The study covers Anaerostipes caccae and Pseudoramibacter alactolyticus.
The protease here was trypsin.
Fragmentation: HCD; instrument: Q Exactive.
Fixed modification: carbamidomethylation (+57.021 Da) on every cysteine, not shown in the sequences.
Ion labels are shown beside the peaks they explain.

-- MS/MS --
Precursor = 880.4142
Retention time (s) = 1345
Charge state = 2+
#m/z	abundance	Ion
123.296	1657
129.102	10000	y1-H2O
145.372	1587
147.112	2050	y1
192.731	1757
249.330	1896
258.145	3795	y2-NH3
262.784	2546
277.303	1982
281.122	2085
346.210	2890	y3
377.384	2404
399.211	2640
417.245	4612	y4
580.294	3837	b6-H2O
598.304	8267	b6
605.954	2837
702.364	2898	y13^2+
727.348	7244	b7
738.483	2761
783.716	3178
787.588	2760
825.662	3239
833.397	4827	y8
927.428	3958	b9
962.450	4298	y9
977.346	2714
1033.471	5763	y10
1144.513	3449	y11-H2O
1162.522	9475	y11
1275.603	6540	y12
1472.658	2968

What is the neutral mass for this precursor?
Result 1758.814 Da; calc: (m/z − 1.00728) × 2.

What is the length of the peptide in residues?
The peptide has 17 residues.

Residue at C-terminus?
Lysine (K)

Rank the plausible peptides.
[Gln->pyro-Glu]-QGGMKIEAETGEEAAQK
Probability correct: 0.99

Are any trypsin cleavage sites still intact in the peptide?
Missed cleavages: 1; C-terminal to K5.

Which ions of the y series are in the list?
y1, y3, y4, y8, y9, y10, y11, y12 and y13.